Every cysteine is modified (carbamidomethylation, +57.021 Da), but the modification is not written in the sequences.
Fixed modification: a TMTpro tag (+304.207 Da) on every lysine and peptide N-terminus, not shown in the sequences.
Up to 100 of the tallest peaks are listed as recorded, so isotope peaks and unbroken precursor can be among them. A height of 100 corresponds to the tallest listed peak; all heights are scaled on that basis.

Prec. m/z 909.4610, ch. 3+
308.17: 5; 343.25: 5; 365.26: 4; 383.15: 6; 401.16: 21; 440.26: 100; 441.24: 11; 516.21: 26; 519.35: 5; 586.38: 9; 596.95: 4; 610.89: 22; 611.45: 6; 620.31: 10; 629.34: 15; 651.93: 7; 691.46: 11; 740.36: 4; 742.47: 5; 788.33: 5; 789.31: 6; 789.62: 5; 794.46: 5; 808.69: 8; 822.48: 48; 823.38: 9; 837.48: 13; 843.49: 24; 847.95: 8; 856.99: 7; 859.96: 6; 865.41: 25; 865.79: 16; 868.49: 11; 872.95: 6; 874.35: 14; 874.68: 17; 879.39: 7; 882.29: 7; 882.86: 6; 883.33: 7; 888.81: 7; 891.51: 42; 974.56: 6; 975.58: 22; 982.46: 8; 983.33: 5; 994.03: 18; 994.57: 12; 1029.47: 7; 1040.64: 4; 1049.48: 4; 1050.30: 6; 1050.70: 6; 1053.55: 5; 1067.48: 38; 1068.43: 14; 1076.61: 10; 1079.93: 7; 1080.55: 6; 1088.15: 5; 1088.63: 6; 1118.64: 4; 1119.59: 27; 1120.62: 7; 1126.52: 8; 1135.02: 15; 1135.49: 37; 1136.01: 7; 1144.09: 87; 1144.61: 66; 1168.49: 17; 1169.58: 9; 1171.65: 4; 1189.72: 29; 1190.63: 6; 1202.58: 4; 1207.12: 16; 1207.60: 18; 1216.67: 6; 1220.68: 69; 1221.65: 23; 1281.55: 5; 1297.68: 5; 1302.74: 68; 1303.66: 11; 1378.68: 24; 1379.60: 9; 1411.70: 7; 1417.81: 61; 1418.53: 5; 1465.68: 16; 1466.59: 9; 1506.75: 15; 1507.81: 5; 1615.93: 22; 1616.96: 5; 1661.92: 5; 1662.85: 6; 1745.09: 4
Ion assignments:
m/z 343.25: y4
m/z 440.26: y5
m/z 441.24: y5 13C
m/z 519.35: b2
m/z 610.89: b9 2+
m/z 620.31: b3
m/z 691.46: b4
m/z 740.36: y8
m/z 794.46: a5
m/z 822.48: b5
m/z 823.38: b5 13C
m/z 837.48: b13 2+
m/z 868.49: y9
m/z 872.95: b14 2+
m/z 891.51: b6-H2O
m/z 982.46: y10
m/z 983.33: y10 13C
m/z 994.03: b16 2+
m/z 1053.55: y11
m/z 1119.59: b8
m/z 1120.62: b8 13C
m/z 1135.49: b19-H2O 2+
m/z 1144.09: b19 2+
m/z 1202.58: b9-H2O
m/z 1220.68: b9
m/z 1221.65: b9 13C
m/z 1281.55: y13
m/z 1297.68: b22 2+
m/z 1417.81: a11
m/z 1506.75: y15
m/z 1507.81: y15 13C
m/z 1745.09: b14
Best candidate: DVTAMSPLTPQDLANQN[Deamidated]GQPPLGG
Confidence in the match: good
Other possibilities: DVTAMSPLTPQDLANQNGQ[Deamidated]PPLGG (speculative)
The site of the modification is ambiguous.
Elemental formula: C110[13C]7H189N29[15N]2O41S; Monoisotopic mass: 2725.3554 Da; Explained intensity: 45%; Bonds covered: 14 of 23; Source protein: Amine oxidase (KY5_6313, A0A291QHY4); Species: Streptomyces formicae; Measured neutral mass: 2725.361 Da

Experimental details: Species: Streptomyces formicae. Proteolytic enzyme: trypsin. Instrument: Orbitrap Eclipse, CID. Fragment m/z values are accurate only to about 0.5.